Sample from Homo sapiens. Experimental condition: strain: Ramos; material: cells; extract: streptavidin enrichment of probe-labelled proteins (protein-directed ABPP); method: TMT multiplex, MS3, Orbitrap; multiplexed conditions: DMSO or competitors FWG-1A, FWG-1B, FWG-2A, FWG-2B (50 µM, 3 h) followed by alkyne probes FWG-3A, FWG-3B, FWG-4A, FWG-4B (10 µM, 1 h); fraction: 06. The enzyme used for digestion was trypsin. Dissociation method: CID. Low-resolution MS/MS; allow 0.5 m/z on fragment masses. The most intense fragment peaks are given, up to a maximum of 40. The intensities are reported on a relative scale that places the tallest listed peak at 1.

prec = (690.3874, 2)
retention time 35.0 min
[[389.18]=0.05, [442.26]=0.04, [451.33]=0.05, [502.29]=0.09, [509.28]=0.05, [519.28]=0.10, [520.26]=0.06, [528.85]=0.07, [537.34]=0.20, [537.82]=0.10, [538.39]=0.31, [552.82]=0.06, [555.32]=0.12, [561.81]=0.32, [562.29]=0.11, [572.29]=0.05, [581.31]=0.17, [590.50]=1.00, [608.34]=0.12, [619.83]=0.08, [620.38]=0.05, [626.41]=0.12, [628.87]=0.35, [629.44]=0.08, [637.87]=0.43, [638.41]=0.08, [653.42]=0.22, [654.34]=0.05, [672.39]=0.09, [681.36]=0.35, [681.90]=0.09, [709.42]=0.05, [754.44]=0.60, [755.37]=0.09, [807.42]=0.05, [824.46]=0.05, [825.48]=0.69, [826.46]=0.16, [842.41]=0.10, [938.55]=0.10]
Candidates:
* SLGPSLATDK[TMTpro]S 0.99
Modified residues: a TMTpro tag on K10; Formula: C53[13C]7H103N13[15N]2O21; Calculated monoisotopic mass: 1378.7628 Da; Precursor mass error: -1.9 ppm; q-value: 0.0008; Stretches of unproven order: S1-L2, P4-S5, K10-S11
Fragment matches: 442.26 (b5), 537.34 (b6-H2O), 538.39 (y2), 552.82 (y8-H2O 2+), 555.32 (b6), 561.81 (y8 2+), 590.50 (y9 2+), 608.34 (b7-H2O), 626.41 (b7), 637.87 (b10 2+ or y10-H2O 2+), 653.42 (y3), 654.34 (y3 isotope), 681.36 (precursor-H2O 2+), 709.42 (b8-H2O), 754.44 (y4), 755.37 (y4 isotope), 807.42 (y5-H2O), 824.46 (b9-H2O), 825.48 (y5), 826.46 (y5 isotope), 842.41 (b9), 938.55 (y6)